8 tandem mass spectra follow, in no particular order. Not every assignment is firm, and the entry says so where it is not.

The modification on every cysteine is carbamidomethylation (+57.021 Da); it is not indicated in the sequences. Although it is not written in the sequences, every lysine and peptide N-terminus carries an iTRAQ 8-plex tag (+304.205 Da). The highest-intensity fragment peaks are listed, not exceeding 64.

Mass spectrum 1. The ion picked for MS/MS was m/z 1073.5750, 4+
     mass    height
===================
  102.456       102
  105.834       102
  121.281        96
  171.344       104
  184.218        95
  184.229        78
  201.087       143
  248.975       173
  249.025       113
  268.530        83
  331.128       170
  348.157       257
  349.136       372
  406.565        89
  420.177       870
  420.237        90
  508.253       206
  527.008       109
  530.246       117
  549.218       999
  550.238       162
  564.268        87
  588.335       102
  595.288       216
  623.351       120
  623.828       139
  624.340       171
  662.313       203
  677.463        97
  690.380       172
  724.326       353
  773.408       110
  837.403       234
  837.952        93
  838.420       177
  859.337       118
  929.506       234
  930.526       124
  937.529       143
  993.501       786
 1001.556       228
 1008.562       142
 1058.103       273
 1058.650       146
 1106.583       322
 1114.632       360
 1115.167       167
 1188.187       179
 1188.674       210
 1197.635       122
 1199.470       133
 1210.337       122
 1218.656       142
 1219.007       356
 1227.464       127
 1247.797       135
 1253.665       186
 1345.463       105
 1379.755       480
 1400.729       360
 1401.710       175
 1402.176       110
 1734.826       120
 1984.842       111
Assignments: nothing assigned
Plausible peptides: no confident match

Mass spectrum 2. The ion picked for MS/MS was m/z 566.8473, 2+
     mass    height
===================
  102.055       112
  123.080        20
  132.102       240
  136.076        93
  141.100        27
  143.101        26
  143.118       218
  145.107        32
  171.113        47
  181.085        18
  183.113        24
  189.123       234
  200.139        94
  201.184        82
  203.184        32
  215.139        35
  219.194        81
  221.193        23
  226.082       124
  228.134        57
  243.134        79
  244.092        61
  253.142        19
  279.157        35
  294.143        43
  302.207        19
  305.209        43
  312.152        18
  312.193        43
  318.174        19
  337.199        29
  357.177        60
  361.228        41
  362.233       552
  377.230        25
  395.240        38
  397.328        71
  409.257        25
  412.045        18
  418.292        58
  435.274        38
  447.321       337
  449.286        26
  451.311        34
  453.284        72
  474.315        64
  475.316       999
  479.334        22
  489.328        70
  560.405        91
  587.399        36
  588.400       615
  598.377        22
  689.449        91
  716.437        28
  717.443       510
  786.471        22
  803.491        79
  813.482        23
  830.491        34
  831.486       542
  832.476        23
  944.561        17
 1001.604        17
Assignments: 132.10 (y1) | 189.12 (y2) | 302.21 (y3) | 362.23 (b1) | 475.32 (b2) | 588.40 (b3) | 717.44 (b4) | 831.49 (b5) | 944.56 (b6) | 171.11 (y2-H2O) | 813.48 (b5-H2O) | 447.32 (a2) | 560.41 (a3) | 689.45 (a4) | 803.49 (a5) | 200.14 (int. NL-CO) | 215.14 (int. LE-CO) | 226.08 (int. EN-H2O) | 228.13 (int. NL) | 243.13 (int. LE) | 244.09 (int. EN) | 357.18 (int. LEN) | 102.06 (immonium E)
Plausible peptides:
* GILENLGL [fairly high]
PTMs: only the fixed ones; Order taken from the database: none

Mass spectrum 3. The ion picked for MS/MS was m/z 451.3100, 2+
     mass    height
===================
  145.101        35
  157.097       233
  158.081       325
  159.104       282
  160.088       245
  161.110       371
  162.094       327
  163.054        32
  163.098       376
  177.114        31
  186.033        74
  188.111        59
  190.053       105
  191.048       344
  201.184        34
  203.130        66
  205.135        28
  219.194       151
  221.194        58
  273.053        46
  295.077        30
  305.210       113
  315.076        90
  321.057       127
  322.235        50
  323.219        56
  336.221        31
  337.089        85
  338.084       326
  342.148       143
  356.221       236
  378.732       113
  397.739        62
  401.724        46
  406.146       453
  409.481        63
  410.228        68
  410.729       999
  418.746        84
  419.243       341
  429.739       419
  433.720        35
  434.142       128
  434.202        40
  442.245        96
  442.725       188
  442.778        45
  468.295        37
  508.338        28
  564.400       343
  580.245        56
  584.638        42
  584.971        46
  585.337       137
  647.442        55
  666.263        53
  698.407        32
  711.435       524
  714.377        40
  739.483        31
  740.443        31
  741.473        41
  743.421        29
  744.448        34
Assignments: nothing assigned
Plausible peptides: no confident match

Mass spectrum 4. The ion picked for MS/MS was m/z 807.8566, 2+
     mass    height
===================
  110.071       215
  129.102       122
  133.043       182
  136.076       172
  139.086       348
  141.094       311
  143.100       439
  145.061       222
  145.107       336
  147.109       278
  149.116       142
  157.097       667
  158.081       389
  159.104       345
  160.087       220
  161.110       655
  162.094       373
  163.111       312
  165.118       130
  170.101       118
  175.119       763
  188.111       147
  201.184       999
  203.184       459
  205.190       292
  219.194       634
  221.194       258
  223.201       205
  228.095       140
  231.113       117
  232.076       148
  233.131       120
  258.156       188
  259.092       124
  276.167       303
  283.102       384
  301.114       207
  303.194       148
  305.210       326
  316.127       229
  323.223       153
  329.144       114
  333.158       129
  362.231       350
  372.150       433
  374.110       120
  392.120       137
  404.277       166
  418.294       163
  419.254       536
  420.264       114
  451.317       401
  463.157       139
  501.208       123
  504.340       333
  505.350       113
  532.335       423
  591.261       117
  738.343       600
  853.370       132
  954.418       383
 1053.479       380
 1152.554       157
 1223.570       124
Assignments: nothing assigned
Plausible peptides: unknown

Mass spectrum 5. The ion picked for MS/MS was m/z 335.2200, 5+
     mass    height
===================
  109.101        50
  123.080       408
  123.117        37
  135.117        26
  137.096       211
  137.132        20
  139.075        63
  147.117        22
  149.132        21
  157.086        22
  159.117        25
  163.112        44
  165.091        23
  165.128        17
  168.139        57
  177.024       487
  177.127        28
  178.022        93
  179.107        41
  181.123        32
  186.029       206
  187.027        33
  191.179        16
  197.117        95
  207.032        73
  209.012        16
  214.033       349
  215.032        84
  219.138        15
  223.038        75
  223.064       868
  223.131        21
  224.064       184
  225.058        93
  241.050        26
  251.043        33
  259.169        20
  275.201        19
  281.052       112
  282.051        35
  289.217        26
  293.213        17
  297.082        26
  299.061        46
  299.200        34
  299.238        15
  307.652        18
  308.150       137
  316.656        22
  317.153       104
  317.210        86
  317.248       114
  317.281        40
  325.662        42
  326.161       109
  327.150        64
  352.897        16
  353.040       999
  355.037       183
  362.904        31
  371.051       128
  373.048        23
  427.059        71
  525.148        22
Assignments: nothing assigned
Plausible peptides: unassigned

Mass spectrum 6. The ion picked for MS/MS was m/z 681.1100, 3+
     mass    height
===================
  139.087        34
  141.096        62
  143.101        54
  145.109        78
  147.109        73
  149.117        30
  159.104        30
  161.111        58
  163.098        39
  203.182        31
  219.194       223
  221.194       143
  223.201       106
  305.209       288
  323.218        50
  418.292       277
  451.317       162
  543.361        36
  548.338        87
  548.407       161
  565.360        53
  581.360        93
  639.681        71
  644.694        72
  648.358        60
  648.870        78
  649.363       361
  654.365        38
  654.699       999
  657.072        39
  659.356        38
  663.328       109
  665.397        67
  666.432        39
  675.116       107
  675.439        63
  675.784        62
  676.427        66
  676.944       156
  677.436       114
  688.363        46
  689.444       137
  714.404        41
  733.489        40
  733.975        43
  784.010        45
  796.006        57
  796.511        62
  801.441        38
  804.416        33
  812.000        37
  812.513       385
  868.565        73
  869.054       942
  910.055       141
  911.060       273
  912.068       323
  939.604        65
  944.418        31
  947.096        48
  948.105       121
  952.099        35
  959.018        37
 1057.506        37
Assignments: 451.32 (y1) | 543.36 (y4++) | 676.94 (y7++) | 733.49 (y8++) | 784.01 (y9++) | 812.51 (y10++) | 418.29 (b1) | 689.44 (b4) | 796.01 (b10++) | 675.12 (precursor-H2O+++) | 675.44 (precursor-NH3+++) | 796.51 (b10++ iso1)
Plausible peptides:
* LGTLPGLTTKK [medium]

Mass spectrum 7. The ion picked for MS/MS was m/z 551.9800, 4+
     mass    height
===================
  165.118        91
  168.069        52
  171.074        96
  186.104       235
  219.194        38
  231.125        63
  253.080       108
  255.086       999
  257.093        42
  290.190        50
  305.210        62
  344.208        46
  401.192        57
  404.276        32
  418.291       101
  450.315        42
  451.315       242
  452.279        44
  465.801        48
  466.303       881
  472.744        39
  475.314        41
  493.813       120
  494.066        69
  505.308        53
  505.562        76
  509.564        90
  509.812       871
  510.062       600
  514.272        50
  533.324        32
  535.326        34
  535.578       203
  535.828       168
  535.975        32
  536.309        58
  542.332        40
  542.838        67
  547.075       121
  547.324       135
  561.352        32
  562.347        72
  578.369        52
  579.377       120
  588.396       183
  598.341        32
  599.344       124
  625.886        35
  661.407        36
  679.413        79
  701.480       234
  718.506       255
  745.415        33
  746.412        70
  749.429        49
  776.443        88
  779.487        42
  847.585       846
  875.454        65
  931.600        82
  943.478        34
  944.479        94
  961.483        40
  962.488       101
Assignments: nothing assigned
Plausible peptides: unknown

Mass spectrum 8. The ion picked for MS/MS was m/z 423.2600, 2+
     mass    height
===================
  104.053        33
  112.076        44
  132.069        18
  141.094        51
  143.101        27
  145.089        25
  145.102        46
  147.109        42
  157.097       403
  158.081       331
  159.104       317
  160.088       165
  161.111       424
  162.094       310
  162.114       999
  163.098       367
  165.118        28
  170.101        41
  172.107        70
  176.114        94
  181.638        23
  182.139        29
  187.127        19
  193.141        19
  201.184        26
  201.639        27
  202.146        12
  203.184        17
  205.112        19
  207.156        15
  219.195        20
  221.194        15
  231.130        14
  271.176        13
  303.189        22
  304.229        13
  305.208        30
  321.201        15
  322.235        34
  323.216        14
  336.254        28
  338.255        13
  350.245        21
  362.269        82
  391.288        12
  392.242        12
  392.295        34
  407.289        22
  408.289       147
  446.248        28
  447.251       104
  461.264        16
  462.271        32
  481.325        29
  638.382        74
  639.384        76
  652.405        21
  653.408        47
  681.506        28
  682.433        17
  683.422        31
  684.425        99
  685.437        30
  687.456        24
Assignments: nothing assigned
Plausible peptides: unidentified

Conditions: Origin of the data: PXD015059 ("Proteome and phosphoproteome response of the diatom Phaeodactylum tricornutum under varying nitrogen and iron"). Derived from Phaeodactylum tricornutum. The proteins underwent trypsin digestion. For these measurements the instrument was LTQ Orbitrap Velos.